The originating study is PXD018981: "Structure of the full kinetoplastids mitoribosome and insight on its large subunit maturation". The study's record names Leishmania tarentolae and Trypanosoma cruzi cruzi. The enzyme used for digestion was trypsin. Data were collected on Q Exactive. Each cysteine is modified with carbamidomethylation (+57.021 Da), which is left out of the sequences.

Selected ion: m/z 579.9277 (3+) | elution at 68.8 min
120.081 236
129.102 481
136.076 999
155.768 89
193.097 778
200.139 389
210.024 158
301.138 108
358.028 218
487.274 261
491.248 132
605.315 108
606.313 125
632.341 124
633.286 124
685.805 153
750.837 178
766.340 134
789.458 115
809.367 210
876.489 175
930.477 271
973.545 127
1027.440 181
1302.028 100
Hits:
- GYFGRNNYSGMKQES, probability 0.90
Elemental formula: C74H108N22O25S
Calculated mass: 1736.7577 Da
Matched intensity: 47%
Backbone bonds with an ion: 4 of 14
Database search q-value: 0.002
Protein: Ubiquitin-like domain-containing protein (C3747_261g35, A0A2V2VP30)
Position in protein: 223-237
Neutral mass: 1736.761 Da
Interpreted peaks:
- y4, 491.248
- y7, 766.340
- y12 2+, 685.805
- b7, 809.367
- y13-NH3 2+, 750.837
- a2, 193.097
- immonium F, 120.081
- immonium Y, 136.076